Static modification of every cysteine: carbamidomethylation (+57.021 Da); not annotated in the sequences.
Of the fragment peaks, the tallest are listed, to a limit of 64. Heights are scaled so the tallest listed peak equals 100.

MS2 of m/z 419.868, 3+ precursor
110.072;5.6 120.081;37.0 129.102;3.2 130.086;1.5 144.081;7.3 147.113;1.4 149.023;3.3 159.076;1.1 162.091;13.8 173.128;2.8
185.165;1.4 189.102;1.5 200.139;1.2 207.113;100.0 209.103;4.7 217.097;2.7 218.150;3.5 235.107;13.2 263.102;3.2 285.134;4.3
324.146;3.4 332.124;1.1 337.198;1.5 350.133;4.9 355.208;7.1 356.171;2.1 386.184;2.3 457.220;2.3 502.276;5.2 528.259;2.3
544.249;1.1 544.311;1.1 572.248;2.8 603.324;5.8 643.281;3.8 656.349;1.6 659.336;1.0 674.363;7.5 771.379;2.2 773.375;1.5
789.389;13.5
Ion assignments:
| m/z | ion |
|---|---|
| 207.113 | a2 |
| 120.081 | Imm-F |
| 789.389 | y7 |
| 235.107 | b2 |
| 674.363 | y6 |
| 355.208 | y3 |
| 603.324 | y5 |
| 110.072 | Imm-H |
| 502.276 | y4 |
| 350.133 | internal SFD |
| 209.103 | internal HA |
| 285.134 | internal FH |
| 218.150 | y2 |
| 263.102 | internal FD |
| 129.102 | y1-H2O |
| 217.097 | b2-H2O |
| 457.220 | internal ATFH |
| 386.184 | internal TFH |
| 771.379 | y7-H2O |
| 356.171 | internal FHA |
| 656.349 | y6-H2O |
| 130.086 | y1-NH3 |
| 337.198 | y3-H2O |
| 147.113 | y1 |
| 200.139 | y2-H2O |
| 332.124 | internal SFD-H2O |
Best match: SFSFDATFHAK (0.99)
Modified residues: none
Elemental formula: C59H80N14O17
Calculated monoisotopic mass: 1256.5826 Da
Backbone bonds with an ion: 8 of 10
Organism: Homo sapiens
Residues whose order the peaks leave open: S1-F2, S3-F4

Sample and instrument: The sample material stems from Homo sapiens. Which fragmentation method? HCD.